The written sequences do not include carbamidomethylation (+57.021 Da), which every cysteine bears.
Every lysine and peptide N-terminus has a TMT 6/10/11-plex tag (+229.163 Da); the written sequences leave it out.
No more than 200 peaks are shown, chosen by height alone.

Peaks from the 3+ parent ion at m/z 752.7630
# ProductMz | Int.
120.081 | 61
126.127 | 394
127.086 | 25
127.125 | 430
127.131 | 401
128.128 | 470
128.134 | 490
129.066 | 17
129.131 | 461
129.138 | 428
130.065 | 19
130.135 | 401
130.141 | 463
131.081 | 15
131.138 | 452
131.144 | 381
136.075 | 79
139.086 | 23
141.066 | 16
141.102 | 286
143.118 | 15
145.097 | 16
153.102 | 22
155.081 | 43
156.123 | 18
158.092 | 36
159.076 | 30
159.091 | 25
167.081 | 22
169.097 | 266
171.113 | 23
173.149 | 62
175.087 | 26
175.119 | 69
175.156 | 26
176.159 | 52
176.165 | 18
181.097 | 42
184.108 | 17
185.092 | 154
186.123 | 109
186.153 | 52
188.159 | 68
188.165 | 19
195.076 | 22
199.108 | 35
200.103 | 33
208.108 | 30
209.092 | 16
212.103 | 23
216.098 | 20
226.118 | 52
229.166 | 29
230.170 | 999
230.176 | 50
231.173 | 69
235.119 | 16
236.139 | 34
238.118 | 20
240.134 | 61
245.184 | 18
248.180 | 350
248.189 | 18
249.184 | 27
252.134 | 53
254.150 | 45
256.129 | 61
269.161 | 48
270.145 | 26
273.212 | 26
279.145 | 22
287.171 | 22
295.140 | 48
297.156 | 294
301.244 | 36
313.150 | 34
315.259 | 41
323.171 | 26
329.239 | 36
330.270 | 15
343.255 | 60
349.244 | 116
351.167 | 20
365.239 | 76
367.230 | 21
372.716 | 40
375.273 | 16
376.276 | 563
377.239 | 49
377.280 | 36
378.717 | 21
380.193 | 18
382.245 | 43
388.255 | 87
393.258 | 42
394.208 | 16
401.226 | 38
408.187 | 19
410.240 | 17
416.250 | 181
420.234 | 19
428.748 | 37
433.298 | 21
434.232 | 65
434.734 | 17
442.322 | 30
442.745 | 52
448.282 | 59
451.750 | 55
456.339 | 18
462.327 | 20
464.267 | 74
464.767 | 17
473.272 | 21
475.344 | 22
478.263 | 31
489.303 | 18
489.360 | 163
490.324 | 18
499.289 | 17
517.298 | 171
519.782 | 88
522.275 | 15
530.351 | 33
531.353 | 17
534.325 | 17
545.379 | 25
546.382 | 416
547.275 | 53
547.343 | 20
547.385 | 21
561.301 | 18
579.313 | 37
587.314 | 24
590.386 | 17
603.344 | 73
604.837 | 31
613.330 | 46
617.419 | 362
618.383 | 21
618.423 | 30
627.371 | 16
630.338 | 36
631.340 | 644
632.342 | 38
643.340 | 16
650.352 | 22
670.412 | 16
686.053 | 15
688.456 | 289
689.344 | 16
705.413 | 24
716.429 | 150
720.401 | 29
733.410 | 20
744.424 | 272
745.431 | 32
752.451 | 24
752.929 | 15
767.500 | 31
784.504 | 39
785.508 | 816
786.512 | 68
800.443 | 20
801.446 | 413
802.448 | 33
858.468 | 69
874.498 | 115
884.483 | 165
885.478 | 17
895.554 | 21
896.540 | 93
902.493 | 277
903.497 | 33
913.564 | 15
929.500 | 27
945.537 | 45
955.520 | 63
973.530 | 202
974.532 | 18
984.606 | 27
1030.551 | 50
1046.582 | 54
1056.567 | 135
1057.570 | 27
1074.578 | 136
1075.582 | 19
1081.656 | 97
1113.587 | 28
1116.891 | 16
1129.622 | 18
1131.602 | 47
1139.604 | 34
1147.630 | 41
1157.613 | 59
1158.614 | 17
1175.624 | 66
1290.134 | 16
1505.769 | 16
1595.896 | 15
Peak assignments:
ion	m/z
reporter ion	126.127
reporter ion	127.125
reporter ion	127.131
reporter ion	128.128
reporter ion	128.134
int. AG	129.066
reporter ion	129.131
reporter ion	129.138
reporter ion	130.135
reporter ion	130.141
int. GT-CO	131.081
reporter ion	131.138
reporter ion	131.144
int. GT-H2O	141.066
int. PA-CO	141.102
int. LG-CO	143.118
int. GT	159.076
W immonium	159.091
int. PA	169.097
int. LG	171.113
int. TP-H2O	181.097
int. TP	199.108
int. AQ	200.103
int. TN	216.098
int. QP	226.118
whole tag	230.170
whole tag isotope	231.173
int. PAA	240.134
y(2)++	245.184
int. TPA-H2O	252.134
int. TPA	270.145
int. PAQ	297.156
y(1)	376.276
y(1) isotope	377.280
a(1)	388.255
y(6)++	393.258
int. PAQP	394.208
int. PAAGL	410.240
b(1)	416.250
a(2)	489.303
y(2)	489.360
b(2)-H2O	499.289
b(2)	517.298
y(3)	546.382
y(3) isotope	547.385
a(3)	603.344
b(3)-H2O	613.330
y(4)	617.419
y(4) isotope	618.423
b(3)	631.340
b(3) isotope	632.342
y(5)	688.456
a(4)	716.429
b(4)	744.424
b(4) isotope	745.431
y(6)	785.508
y(6) isotope	786.512
b(5)	801.446
b(5) isotope	802.448
a(6)	874.498
b(6)-H2O	884.483
b(6)-H2O isotope	885.478
y(7)-NH3	896.540
b(6)	902.493
b(6) isotope	903.497
y(7)	913.564
a(7)	945.537
b(7)-H2O	955.520
b(7)	973.530
b(7) isotope	974.532
y(8)	984.606
a(8)	1046.582
b(8)-H2O	1056.567
b(8)-H2O isotope	1057.570
b(8)	1074.578
b(8) isotope	1075.582
y(9)	1081.656
a(9)	1147.630
b(9)-H2O	1157.613
b(9)-H2O isotope	1158.614
b(9)	1175.624
ID: WTNLGTATTPAQPAAGLK (firm)
Error: -0.4 ppm | Share of listed intensity explained: 76%

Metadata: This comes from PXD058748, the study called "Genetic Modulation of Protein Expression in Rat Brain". Organism of origin: Rattus norvegicus. Sample conditions: material: whole brain. Digestion: trypsin. Fragmentation by HCD; spectra measured on Orbitrap Fusion.